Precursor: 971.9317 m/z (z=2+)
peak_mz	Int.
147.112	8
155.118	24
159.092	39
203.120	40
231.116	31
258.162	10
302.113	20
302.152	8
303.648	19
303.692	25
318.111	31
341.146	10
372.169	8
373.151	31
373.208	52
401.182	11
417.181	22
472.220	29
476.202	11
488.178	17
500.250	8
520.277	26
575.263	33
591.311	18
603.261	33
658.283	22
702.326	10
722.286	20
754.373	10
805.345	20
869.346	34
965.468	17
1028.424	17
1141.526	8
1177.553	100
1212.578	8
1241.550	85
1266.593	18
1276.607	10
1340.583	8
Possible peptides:
1. VMADWVPDQM(+15.99)YAFPEK	90%
Molecular formula: C89H127N19O26S2 | Theoretical neutral mass: 1941.8641 Da | Precursor error: -7.9 ppm | Bond coverage: 10 of 15 | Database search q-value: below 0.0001 | Protein match: Glucosyltransferase-I (gtfB, P08987) | Measured neutral mass: 1941.849 Da
Interpreted peaks: 147.11: y1+ | 159.09: immonium W | 203.12: a2+ | 231.12: b2+ | 302.11: DW internal | 302.15: b3+ | 318.11: MAD internal | 341.15: PDQ internal | 373.15: ADW internal | 373.21: y3+ | 401.18: DWV internal | 417.18: b4+ | 472.22: ADWV internal | 488.18: PDQM(+15.99) internal | 520.28: y4+ | 575.26: a5+ | 591.31: y5+ | 603.26: b5+ | 702.33: b6+ | 754.37: y6+ | 965.47: y8-CH4SO+ | 1177.55: y10-CH4SO+ | 1241.55: y10+

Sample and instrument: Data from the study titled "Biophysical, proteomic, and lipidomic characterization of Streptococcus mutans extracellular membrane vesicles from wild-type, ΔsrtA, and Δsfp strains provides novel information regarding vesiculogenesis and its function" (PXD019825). Sample origin: Streptococcus mutans serotype C. Experimental condition: material: cytoplasmic membrane; medium: Terleckyj defined medium; genotype: wild type. The protein sample was treated with trypsin for digestion. Note that the instrument was Q Exactive HF.